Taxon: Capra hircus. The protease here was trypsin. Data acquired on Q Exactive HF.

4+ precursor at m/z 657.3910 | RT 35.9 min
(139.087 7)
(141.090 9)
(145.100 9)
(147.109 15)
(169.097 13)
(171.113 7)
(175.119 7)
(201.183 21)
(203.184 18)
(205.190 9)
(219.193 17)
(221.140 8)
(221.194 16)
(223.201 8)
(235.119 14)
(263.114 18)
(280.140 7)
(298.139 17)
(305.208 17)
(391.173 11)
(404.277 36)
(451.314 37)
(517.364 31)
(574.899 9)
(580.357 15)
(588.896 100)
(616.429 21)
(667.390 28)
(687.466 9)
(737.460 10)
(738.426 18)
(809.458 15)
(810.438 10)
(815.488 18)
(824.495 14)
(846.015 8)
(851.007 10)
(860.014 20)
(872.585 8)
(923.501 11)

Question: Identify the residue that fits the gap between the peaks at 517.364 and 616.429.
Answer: Gap 99.065: valine (V), residue mass 99.068.

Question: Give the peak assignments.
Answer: 451.314: y1, 580.357: y2, 667.390: y3, 738.426: y4, 809.458: y5, 404.277: b1, 517.364: b2, 616.429: b3, 687.466: b4, 588.896: b6++, 737.460: b9++, 824.495: b11++, 860.014: b12++, 815.488: b11-H2O++, 851.007: b12-H2O++, 169.097: PA internal, 171.113: VA internal, 298.139: PAE internal, 305.208: intact tag

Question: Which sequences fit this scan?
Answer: [+304.2054]-VLVAGK[+304.2054]PAESSAVAASEK[+304.2054]
Confidence in the match: 99%